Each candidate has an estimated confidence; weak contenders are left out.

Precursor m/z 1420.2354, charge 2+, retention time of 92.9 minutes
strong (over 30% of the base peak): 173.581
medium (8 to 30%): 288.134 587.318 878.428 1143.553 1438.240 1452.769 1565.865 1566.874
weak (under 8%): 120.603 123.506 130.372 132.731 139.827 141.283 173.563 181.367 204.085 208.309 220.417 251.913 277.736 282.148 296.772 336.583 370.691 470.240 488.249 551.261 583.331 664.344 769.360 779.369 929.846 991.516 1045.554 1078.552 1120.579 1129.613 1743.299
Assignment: TWVTLSDEQTILPLVDEALQHTTTK
Estimated probability: 0.90
Elemental formula: C126H203N31O43
Monoisotopic mass: 2838.4651 Da
Mass error: -3.1 ppm
Intensity explained: 29%
Cleavages seen: 6 of 24
Source protein: Laminin subunit alpha-2 (Lama2, Q60675)
Location: 1180-1204
Protein's organism: Mus musculus
Observed mass: 2838.456 Da
Peak labels:
288.13	b2
470.24	b4-H2O
488.25	b4
583.33	b5-H2O
587.32	y5
1143.55	y10
1452.77	y13
1565.87	y14
1566.87	y14 isotope

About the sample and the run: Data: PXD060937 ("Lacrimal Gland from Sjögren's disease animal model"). This sample is of Mus musculus origin. Recorded for this sample: material: lacrimal gland; strain: NOR/LtJ (NOD-derived); health: Sjögren's disease model (dry eye); time: 38 weeks of age; extract: urea lysate, S-Trap tryptic digest. Proteins were digested with trypsin. Setup: Orbitrap Fusion ETD, HCD.